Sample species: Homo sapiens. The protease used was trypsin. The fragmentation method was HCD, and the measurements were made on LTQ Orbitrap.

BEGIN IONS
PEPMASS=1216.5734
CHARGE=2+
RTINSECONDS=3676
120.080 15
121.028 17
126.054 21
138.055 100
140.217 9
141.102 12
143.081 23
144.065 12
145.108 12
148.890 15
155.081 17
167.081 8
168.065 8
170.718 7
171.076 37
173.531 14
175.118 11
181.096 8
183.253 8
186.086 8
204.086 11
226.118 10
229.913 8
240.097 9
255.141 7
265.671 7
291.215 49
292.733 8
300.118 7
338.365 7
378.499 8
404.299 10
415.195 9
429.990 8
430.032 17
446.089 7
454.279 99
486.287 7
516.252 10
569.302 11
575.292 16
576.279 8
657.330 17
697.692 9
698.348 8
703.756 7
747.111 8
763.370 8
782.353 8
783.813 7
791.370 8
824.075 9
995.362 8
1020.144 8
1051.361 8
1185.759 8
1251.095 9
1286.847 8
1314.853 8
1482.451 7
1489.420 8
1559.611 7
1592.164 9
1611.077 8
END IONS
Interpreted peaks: 291.215 y1+ +K(itraq4), 454.279 y2+ +Y, 569.302 y3+ +D, 698.348 y4+ +E, 575.292 b4+, 791.370 b6+ +SE, 763.370 a6+, 145.108 tag ion
Top candidate: (itraq4)-TSQNSELNNM(ox)QDLVEDYK(itraq4)
Match confidence: 0.90
Molecular formula: C95[13C]6H162N26[15N]2O39S | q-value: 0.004 | Neutral mass: 2431.132 Da